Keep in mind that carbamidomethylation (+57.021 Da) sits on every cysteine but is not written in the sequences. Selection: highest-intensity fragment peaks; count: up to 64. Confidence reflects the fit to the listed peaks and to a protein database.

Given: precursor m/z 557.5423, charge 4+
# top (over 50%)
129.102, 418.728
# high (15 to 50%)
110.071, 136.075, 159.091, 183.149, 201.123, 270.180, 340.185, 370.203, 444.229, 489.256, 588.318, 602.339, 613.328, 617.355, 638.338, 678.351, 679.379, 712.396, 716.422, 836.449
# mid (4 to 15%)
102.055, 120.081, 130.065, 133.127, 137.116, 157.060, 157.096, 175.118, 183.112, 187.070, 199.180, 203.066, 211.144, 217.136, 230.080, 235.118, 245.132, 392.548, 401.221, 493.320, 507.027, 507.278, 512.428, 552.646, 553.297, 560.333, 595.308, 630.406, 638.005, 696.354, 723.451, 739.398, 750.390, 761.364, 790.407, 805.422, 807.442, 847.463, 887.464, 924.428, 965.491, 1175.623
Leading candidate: SDLKSETYKPLEPHLWQR
Chance of being right: 99%
Other contenders: nothing close
Theoretical neutral mass: 2226.1433 Da
Mass error: -1.4 ppm
Backbone bonds with an ion: 12 of 17
Source protein: Sterile alpha motif domain-containing protein 9-like (SAMD9L, Q8IVG5)
Position in protein: 502-519
Taxon: Homo sapiens
Precursor neutral mass: 2226.140 Da
Order not shown by the fragments: S1-D2, S5-T7, P10-L11, W16-Q17
Peak assignments:
- y6(2+), 418.728
- y4, 602.339
- y9(2+), 588.318
- immonium Y, 136.075
- y6, 836.449
- y3, 489.256
- immonium H, 110.071
- immonium W, 159.091
- y5(2+), 370.203
- y15(3+)+i, 638.338
- internal PLE, 340.185
- y14(3+), 595.308
- b2, 203.066
- y15(3+), 638.005
- y1, 175.118
- y16(4+)+i, 507.278
- y16(4+), 507.027
- immonium E, 102.055
- y5, 739.398
- y7, 965.491
- y9(3+), 392.548
- b8, 924.428
- b12(2+), 696.354
- y3(2+), 245.132
- y9, 1175.623
- b7, 761.364

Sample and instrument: Organism of origin: Homo sapiens. Recorded for this sample: extract: whole proteome; method: triplex SILAC (light/medium/heavy), basic reversed-phase fractionation, Q Exactive; silac mix: light lenalidomide 1 uM, medium lenalidomide 10 uM, heavy DMSO; fraction: 08. Peptides were generated by digestion with trypsin. Fragmentation was done with HCD.